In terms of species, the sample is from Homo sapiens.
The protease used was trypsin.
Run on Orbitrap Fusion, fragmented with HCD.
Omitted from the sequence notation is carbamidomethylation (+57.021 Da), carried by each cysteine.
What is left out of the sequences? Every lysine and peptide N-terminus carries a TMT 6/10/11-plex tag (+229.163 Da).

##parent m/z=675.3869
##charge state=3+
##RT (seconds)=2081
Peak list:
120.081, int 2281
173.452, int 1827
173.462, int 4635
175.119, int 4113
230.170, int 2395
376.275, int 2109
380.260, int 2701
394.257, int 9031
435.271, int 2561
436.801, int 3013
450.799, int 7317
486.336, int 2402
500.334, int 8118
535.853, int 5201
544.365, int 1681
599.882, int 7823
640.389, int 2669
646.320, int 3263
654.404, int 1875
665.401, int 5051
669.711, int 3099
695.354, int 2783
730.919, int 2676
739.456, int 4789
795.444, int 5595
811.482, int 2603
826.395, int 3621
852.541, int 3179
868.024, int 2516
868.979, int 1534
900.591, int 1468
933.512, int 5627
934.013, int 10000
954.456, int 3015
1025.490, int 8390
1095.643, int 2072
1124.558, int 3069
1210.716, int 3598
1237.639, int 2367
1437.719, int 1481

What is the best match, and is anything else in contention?
KAELVAQMMEFIR, 99%

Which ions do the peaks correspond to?
b3^2+ 394.26; y8 1025.49; b5^2+ 500.33; b7^2+ 599.88; b4^2+ 450.80; b10^2+ 795.44; b6^2+ 535.85; b8^2+ 665.40; y1 175.12; y6 826.40; precursor-NH3^3+ 669.71; y9 1124.56; y7 954.46; y5 695.35; b9^2+ 730.92; y3 435.27; whole tag 230.17; y10 1237.64; imm. F 120.08; b11^2+ 868.98; y12 1437.72; b4 900.59

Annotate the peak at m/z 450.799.
m/z 450.799 is due to b4^2+, that is, the first 4 residues (KAEL), charge 2+.

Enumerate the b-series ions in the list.
b3, b4, b5, b6, b7, b8, b9, b10 and b11.